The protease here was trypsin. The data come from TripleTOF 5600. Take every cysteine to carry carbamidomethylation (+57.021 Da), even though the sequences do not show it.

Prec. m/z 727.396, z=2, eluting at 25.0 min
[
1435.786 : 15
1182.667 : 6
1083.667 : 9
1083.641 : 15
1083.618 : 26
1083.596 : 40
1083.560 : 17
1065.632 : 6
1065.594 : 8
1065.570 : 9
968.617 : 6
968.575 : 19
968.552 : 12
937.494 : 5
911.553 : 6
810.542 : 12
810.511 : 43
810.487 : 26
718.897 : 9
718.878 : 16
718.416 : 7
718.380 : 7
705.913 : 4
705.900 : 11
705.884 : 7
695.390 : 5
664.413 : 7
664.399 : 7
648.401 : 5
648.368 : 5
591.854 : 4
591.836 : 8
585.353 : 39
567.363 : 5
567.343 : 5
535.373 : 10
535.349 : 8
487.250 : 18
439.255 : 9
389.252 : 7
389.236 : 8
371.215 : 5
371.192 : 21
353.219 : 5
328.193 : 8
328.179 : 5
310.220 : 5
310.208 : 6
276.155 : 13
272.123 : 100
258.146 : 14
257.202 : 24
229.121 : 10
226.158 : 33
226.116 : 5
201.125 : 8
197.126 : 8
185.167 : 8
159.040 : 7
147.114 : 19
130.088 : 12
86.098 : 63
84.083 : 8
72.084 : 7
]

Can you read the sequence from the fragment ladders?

With a charge of 2+, the precursor at m/z 727.396 amounts to 1452.777 Da as a neutral molecule.

y series, reading in from the C-terminus, initial value water plus a proton (19.018):
y1 147.114: +128.096 = K
y2 276.155: +129.041 = E
y3 389.236: +113.081 = L/I
y5 585.353: +196.117 = a gap that could be P + V
y7 810.511: +225.158 = a gap that could be K + P
y8 911.553: +101.042 = T
y9 968.575: +57.022 = G
y10 1083.596: +115.021 = D
y11 1182.667: +99.071 = V
Beyond the last y ion, up to the whole peptide (MH+): 271.12 = a gap that could be D + R

b series, read from the N-terminus, starting from a proton (1.007):
b1 159.040: +158.033 = D with the terminal +43.01
b2 272.123: +113.083 = L/I
b3 371.192: +99.069 = V
b? 1065.570: +694.378 = a stretch of undetermined residues
Interval from the last b ion to the full peptide (MH+ less H2O): 370.20 = a stretch of undetermined residues

That gives [+43.0058]-DLVDGT[225.158][196.117]LEK; these steps do not settle the rest. L is written for L/I.

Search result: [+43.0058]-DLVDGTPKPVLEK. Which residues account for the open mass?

225.158 Da is PK, whose residues add up to 225.148.
196.117 Da is PV, whose residues add up to 196.121.
Calculated mass 1452.782 Da; observed 1452.777 Da.

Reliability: probable, 90%
Peak assignments: 86.10: imm(L/I); 130.09: y1-NH3; 147.11: y1; 159.04: b1; 197.13: internal-PV; 258.15: y2-H2O; 272.12: b2; 276.16: y2; 371.19: b3; 389.24: y3; 439.26: internal-PVLE; 567.34: y5-H2O; 585.35: y5; 591.84: y11++; 664.40: internal-PKPVLE; 718.38: parent-H2O++; 718.88: parent-NH3++; 810.51: y7; 911.55: y8; 968.58: y9; 1065.57: b10; 1065.59: y10-H2O; 1083.60: y10; 1182.67: y11